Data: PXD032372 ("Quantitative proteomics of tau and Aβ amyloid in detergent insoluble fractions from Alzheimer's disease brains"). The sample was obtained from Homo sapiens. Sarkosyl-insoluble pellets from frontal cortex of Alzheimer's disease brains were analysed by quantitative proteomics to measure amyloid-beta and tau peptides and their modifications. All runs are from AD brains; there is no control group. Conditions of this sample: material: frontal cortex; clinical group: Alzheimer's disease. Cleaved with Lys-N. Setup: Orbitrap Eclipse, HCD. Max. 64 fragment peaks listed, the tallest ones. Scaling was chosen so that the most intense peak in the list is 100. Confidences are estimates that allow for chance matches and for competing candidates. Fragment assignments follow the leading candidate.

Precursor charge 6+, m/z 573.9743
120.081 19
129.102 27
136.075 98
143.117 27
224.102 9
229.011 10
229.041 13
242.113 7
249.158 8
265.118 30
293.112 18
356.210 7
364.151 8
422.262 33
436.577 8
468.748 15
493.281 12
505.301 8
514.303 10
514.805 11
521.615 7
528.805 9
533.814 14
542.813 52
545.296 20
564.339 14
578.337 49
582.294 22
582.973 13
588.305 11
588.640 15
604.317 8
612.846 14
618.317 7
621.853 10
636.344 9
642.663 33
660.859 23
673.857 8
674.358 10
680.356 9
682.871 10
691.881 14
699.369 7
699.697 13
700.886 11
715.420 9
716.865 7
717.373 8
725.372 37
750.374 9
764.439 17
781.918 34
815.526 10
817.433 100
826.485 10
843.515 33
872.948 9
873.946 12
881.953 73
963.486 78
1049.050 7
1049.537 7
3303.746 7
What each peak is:
ion	m/z
y5+	636.344
y6+ +K	764.439
y8++ +GD	468.748
y10++ +RD	604.317
y11++ +L	660.859
y12++ +E	725.372
y13++ +L	781.918
y13+++	521.615
y14++ +A	817.433
y14+++	545.296
y15++ +E	881.953
y15+++	588.305
y16++ +Y	963.486
y16+++	642.663
y17+++ +I	680.356
y18+++ +G	699.369
b8+	843.515
b8++	422.262
b10++ +PS	514.303
b11++ +G	542.813
b12++ +A	578.337
b13++ +S	621.853
b15++ +TG	700.886
y12-NH3++	716.865
y15-H2O++	872.948
b8-NH3+	826.485
b10-H2O++	505.301
b11-H2O++	533.814
b13-H2O++	612.846
b15-H2O++	691.881
a8+	815.526
internal PSG-H2O	224.102
internal PSG	242.113
internal YE-CO	265.118
internal YE	293.112
internal YEA	364.151
Imm-F	120.081
Imm-Y	136.075
b10++ isotope	514.805
y15+++ isotope	588.640
y18+++ isotope	699.697
y12-NH3++ isotope	717.373
Match: KGLFRAAVPSGASTGIYEALELRDGDKQRYLG, probability 99%
Formula: C152H244N44O47
Theoretical neutral mass: 3437.8056 Da
Precursor mass error: -1.0 ppm
Bond coverage: 17 of 31
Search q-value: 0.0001
Protein match: Gamma-enolase (ENO2, P09104)
Location: 28-59
Protein's organism: Homo sapiens
Precursor neutral mass: 3437.802 Da